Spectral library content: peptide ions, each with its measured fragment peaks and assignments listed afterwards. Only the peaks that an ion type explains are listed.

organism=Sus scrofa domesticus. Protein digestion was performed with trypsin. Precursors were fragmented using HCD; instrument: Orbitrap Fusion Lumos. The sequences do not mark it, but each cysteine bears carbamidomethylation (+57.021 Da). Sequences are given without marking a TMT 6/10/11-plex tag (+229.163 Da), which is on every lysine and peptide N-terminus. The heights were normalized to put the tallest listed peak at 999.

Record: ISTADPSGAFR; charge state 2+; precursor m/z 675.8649
120.081	61	imm. F
158.092	43	y1-NH3
175.119	166	y1
224.103	32	int PSG-H2O
230.170	553	cleaved tag
242.113	52	int PSG
305.161	68	y2-NH3
313.151	103	int PSGA
315.259	125	a1
343.255	118	b1
430.287	60	b2
531.335	63	b3
602.372	70	b4
616.320	64	y6-H2O
617.304	101	y6-NH3
634.331	999	y6
717.398	399	b5
1008.474	47	y10
Certainty: 99%

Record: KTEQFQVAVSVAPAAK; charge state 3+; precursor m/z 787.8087
169.097	68	int AP
230.170	999	cleaved tag
258.144	71	int AVS
376.276	547	y1
409.263	157	b3²⁺
447.313	226	y2
473.292	224	b4²⁺
518.350	151	y3
546.826	243	b5²⁺
610.855	670	b6²⁺
611.357	831	b6²⁺ iso1
615.402	568	y4
660.390	189	b7²⁺
660.891	274	b7²⁺ iso1
686.439	183	y5
695.908	97	b8²⁺
872.539	62	y7
945.576	96	b4
1092.643	60	b5
1093.647	66	b5 iso1
Certainty: 99%

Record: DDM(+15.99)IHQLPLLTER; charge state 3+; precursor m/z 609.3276
110.071	668	imm. H
158.092	96	y1-NH3
175.119	487	y1
183.149	141	int LP-CO
211.144	155	int LP
230.170	999	cleaved tag
266.124	108	int HQ
324.228	95	int LPL
345.197	97	b1
429.205	104	b5²⁺
460.224	392	b2
493.234	98	b6²⁺
543.261	348	b3-CH4SO
607.259	394	b3
631.376	98	y5
656.345	397	b4-CH4SO
692.348	187	a4
720.343	314	b4
728.429	837	y6
793.403	153	b5-CH4SO
841.513	230	y7
952.545	91	y8-NH3
969.571	238	y8
Certainty: 99%

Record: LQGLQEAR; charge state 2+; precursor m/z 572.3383
158.092	133	y1-NH3
175.119	343	y1
229.129	96	y2-NH3
230.170	999	cleaved tag
246.156	433	y2
258.108	76	int QE
299.171	95	int QGL
315.259	288	a1
343.254	448	b1
443.318	158	a2
471.313	430	b2
528.334	409	b3
613.424	146	a4
641.418	283	b4
673.362	97	y6
769.476	204	b5
784.394	77	y7-NH3
801.420	130	y7
870.524	62	a6
898.518	106	b6
Certainty: 99%